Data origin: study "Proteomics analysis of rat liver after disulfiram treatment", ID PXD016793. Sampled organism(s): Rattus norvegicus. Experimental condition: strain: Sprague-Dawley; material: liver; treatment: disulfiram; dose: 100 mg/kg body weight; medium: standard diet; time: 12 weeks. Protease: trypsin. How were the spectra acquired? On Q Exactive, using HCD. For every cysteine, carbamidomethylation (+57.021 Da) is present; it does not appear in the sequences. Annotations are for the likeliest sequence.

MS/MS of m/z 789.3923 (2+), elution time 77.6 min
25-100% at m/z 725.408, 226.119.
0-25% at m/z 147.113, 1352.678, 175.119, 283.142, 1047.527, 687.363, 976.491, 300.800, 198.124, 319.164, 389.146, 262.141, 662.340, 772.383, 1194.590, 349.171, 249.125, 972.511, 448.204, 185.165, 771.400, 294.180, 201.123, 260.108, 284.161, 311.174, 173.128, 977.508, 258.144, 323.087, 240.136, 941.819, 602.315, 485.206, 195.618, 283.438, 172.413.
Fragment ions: 226.119 b2; 147.113 y1; 1352.678 y13; 283.142 b3; 1047.527 y10; 976.491 y9; 198.124 a2; 319.164 y3; 262.141 y2; 662.340 y6; 1194.590 y11; 448.204 y4
Proposed sequence: PQGTFASQVTLEGDK
Match confidence: confident
Formula: C68H108N18O25
Calculated mass: 1576.7733 Da
Mass error: -2.1 ppm
Share of listed intensity explained: 38%
Source protein: Electron transfer flavoprotein subunit beta (Etfb, Q68FU3)
Residues: 145-159
Observed mass: 1576.770 Da